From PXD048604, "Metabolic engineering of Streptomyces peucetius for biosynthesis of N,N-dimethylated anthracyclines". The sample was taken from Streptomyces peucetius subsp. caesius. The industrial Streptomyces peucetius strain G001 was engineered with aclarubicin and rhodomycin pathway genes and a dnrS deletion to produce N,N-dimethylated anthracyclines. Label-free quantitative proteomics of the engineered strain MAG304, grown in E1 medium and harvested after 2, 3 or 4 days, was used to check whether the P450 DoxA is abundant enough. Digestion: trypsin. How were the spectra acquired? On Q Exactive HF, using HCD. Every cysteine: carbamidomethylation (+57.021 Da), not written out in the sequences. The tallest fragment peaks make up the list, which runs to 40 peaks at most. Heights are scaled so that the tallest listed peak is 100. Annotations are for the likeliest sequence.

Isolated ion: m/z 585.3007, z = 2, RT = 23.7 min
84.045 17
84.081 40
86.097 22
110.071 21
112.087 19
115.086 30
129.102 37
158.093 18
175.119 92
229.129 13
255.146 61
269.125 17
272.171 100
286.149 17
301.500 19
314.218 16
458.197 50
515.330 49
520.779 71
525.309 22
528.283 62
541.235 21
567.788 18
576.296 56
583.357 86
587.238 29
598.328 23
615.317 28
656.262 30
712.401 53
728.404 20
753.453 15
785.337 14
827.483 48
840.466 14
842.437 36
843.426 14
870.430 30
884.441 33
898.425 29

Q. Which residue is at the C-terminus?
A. That is arginine (R).

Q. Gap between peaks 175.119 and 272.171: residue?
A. Gap: 97.052 | Match: proline (P) | Residue mass: 97.053

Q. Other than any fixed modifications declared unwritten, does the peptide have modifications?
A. No, there is none to report.

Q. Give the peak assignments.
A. 175.119 y1, 272.171 y2, 583.357 y5, 712.401 y6, 884.441 y8, 520.779 y9++, 286.149 b2, 458.197 b4, 587.238 b5, 785.337 b7, 898.425 b8, 158.093 y1-NH3, 255.146 y2-NH3, 269.125 b2-NH3, 870.430 a8, 576.296 precursor-H2O++, 84.045 imm E-H2O, 86.097 imm L/I, 112.087 imm R-NH3

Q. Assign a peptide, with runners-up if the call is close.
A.
  ERGDEPTIPR - secure

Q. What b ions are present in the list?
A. b2, b4, b5, b7 and b8.

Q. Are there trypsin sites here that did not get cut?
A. No cut occurred after R2, so the count is 1.